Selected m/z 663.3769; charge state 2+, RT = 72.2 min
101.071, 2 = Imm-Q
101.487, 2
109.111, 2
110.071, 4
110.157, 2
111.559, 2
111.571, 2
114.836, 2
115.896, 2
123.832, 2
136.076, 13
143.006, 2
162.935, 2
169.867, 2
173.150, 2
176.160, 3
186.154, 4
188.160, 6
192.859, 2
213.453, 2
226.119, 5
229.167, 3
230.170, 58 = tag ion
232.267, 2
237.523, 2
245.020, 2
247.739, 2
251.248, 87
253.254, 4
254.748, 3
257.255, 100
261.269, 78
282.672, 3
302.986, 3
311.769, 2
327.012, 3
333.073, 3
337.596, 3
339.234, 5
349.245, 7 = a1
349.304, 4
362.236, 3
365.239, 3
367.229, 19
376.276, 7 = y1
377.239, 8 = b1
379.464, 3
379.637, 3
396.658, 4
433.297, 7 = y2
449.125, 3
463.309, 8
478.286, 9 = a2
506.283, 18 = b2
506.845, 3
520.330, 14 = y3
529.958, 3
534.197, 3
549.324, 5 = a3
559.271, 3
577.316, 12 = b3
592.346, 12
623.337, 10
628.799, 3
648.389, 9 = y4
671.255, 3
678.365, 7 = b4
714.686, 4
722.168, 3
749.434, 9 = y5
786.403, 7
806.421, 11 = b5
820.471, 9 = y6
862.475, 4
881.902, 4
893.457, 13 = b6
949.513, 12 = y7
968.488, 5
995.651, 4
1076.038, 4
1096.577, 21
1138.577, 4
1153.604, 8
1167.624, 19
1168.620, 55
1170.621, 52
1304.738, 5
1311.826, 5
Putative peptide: [TMT6plex]-FEATQSGK[TMT6plex] [0.99]
Theoretical neutral mass: 1324.7393 Da
Mass error: -0.0 ppm
Explained intensity: 25%
Cleavages seen: 7 of 7
Protein match: BTB/POZ domain-containing protein 3/6 (MGAL_10B055409, A0A8B6BUM8)
Location: 402-409
Protein's organism: Mytilus galloprovincialis

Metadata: Sample organism: Mytilus galloprovincialis. The sample: run type: fraction series; material: gills; mixed conditions: control, solvent control (acetone) and TDCPP 10 µg/L at 7 and 28 days; extract: high pH reversed-phase peptide fraction; fraction: fraction 5. Protease: trypsin. The mass spectrometer was LTQ Orbitrap Elite.